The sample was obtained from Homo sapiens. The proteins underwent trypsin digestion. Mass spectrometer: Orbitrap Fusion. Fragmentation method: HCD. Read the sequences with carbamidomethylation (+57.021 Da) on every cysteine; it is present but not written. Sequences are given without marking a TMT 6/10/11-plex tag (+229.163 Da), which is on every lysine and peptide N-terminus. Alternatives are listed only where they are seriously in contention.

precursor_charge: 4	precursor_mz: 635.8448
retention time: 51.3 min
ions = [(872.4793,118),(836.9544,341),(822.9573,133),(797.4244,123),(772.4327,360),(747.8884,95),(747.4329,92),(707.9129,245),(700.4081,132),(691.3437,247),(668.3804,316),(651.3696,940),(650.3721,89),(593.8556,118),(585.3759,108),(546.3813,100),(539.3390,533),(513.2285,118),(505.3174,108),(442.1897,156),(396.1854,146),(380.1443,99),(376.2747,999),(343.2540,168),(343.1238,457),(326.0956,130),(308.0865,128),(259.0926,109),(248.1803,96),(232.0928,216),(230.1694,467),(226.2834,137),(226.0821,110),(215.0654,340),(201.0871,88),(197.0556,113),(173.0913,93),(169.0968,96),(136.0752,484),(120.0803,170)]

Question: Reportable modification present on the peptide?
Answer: Yes - deamidation on N4.

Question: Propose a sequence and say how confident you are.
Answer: ILEN[Deamidated]EKDLEEAEEYK, very high

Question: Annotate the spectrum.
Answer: [(136.08, "immonium Y"), (173.09, "int EA-CO"), (201.09, "int EA"), (230.17, "whole tag"), (259.09, "int EE"), (343.25, "b1"), (376.27, "y1"), (539.34, "y2"), (585.38, "b3"), (593.86, "b6++"), (650.37, "y3-H2O"), (651.37, "b7++"), (668.38, "y3"), (700.41, "b4"), (707.91, "b8++"), (772.43, "b9++"), (797.42, "y4"), (836.95, "b10++"), (872.48, "b11++")]